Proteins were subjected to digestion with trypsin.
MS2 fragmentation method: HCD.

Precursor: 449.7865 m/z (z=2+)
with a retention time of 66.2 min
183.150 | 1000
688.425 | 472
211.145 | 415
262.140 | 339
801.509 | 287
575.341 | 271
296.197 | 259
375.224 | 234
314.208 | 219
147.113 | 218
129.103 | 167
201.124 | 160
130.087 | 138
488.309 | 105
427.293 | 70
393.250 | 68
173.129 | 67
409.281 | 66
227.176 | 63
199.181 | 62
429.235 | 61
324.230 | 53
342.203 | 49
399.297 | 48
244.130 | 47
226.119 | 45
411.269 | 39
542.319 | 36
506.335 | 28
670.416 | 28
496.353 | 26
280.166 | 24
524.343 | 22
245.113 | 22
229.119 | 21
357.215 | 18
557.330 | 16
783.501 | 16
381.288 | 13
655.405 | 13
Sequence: PLLSLLDK
Confidence in the match: 75%
Runners-up: PLLSLIDK (prob. 25%)
Mass alone cannot separate the I and L versions.
Marked peaks (first sequence): y(1)-H2O = 129.103, y(1)-NH3 = 130.087, y(1) = 147.113, internal LS-CO = 173.129, a(2) = 183.150, internal LL-CO = 199.181, internal LS = 201.124, b(2) = 211.145, internal LL = 227.176, internal LD = 229.119, y(2)-H2O = 244.130, y(2)-NH3 = 245.113, y(2) = 262.140, internal LLS-H2O = 296.197, internal LLS = 314.208, b(3) = 324.230, internal LLD = 342.203, y(3)-H2O = 357.215, y(3) = 375.224, b(4)-H2O = 393.250, internal LLSL = 427.293, internal SLLD = 429.235, y(4) = 488.309, a(5) = 496.353, b(5)-H2O = 506.335, b(5) = 524.343, y(5)-H2O = 557.330, y(5) = 575.341, y(6)-H2O = 670.416, y(6) = 688.425, y(7)-H2O = 783.501, y(7) = 801.509